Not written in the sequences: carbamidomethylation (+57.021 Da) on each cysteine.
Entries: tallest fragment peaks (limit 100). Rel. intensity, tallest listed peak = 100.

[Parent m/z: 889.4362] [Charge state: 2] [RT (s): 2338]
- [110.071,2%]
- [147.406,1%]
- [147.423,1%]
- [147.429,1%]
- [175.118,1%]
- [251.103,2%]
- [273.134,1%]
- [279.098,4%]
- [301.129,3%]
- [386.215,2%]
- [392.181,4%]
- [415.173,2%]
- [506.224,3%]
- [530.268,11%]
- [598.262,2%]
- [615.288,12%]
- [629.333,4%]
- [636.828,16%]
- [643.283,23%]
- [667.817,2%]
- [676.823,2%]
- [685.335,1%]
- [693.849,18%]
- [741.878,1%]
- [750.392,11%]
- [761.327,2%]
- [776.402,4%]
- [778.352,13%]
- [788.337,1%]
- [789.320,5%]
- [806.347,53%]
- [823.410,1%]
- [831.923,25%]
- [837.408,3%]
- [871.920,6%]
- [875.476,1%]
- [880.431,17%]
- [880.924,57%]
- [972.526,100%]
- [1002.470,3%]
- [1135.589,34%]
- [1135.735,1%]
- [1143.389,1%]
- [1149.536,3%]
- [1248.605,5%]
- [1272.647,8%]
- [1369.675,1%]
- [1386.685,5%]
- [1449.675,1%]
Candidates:
1) DYLNHYPVFVGSGPGR (confidence 99%)
Mods: none; Molecular formula: C82H116N22O23; Theoretical neutral mass: 1776.8584 Da; Explained intensity: 95%; Backbone bonds with an ion: 13 of 15; Precursor neutral mass: 1776.858 Da; Stretches of unproven order: G11-S12, P14-G15
Ions assigned: [(110.071, "imm. H"), (175.118, "y_1"), (251.103, "a_2"), (273.134, "int(HY-CO)"), (279.098, "b_2"), (301.129, "int(HY)"), (386.215, "y_4"), (392.181, "b_3"), (415.173, "int(NHY)"), (506.224, "b_4"), (530.268, "y_6"), (615.288, "a_5"), (629.333, "y_7"), (636.828, "y_12²⁺"), (643.283, "b_5"), (685.335, "y_13-NH3²⁺"), (693.849, "y_13²⁺"), (741.878, "y_14-NH3²⁺"), (750.392, "y_14²⁺"), (776.402, "y_8"), (778.352, "a_6"), (788.337, "b_6-H2O"), (789.320, "b_6-NH3"), (806.347, "b_6"), (823.410, "y_15-NH3²⁺"), (831.923, "y_15²⁺"), (875.476, "y_9"), (880.431, "parent-H2O²⁺"), (880.924, "parent-NH3²⁺"), (972.526, "y_10"), (1002.470, "b_8"), (1135.589, "y_11"), (1149.536, "b_9"), (1248.605, "b_10"), (1272.647, "y_12"), (1369.675, "y_13-NH3"), (1386.685, "y_13"), (1449.675, "b_13")]

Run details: Sample details: run type: standard. Peptide fragmentation: HCD. Origin: chemical peptide synthesis.